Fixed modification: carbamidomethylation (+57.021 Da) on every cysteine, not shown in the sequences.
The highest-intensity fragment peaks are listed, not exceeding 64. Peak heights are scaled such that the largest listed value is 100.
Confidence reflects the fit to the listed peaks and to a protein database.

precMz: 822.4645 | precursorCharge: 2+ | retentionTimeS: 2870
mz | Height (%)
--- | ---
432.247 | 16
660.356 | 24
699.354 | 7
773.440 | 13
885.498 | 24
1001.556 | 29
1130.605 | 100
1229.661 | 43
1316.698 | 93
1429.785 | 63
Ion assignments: y4 432.247, y6 660.356, y7 773.440, y9 1001.556, y10 1130.605, y11 1229.661, y12 1316.698, y13 1429.785
Candidate: TILSVEDIIDLIGDK
P(correct): 99%
Alternatives: nothing close
PTMs: none | Explained intensity: 93% | Bond coverage: 8 of 14 | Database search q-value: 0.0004 | Order not shown by the fragments: T1-I2, D7-I8, D10-L11, I12-K15

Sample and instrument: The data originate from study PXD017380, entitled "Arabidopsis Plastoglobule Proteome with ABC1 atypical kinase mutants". The sample under study is from Arabidopsis thaliana. The sample: strain: Col-0; time: 2.5 weeks growth; medium: soil, 16 hour photoperiod. The sample was digested using trypsin. The peptides were measured on Q Exactive.